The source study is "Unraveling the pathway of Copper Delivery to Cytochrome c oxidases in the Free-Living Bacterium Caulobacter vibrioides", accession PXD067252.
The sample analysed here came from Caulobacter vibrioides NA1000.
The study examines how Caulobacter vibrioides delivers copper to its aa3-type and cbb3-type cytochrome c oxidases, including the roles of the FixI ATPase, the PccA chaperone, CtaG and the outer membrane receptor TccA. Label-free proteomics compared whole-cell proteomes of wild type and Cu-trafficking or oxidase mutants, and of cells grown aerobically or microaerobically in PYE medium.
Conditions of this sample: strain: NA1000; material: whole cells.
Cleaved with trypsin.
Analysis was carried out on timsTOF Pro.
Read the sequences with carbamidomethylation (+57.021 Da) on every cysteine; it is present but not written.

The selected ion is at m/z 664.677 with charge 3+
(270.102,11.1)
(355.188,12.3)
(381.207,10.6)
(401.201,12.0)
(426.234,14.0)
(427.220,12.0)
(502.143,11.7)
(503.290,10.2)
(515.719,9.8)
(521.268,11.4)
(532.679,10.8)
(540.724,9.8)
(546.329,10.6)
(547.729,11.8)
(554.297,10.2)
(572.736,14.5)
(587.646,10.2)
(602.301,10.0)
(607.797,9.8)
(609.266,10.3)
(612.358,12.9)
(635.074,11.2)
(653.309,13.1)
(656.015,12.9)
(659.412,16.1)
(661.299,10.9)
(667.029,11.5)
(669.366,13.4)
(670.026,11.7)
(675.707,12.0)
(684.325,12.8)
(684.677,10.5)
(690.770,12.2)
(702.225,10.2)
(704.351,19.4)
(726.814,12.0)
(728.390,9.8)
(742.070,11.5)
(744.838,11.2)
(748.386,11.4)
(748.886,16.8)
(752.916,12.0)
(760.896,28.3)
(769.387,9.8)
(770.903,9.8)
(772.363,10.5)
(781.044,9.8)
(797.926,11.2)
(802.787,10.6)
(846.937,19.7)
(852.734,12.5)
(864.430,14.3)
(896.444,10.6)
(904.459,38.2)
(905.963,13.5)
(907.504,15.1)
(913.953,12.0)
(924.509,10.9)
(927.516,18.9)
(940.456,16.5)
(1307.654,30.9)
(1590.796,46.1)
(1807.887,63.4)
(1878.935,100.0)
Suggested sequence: IADTALTWEDRFEAVVR - 90%
Modified residues: none
Calculated mass: 1991.0112 Da
Matched intensity: 28%
Bonds covered: 6 of 16
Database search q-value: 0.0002
Taxon: Caulobacter vibrioides
Observed mass: 1991.009 Da
Fragment annotation: 401.201 = b4 | 704.351 = y11++ | 760.896 = y12++ | 846.937 = y14++ | 904.459 = y15++ | 1807.887 = y15 | 1878.935 = y16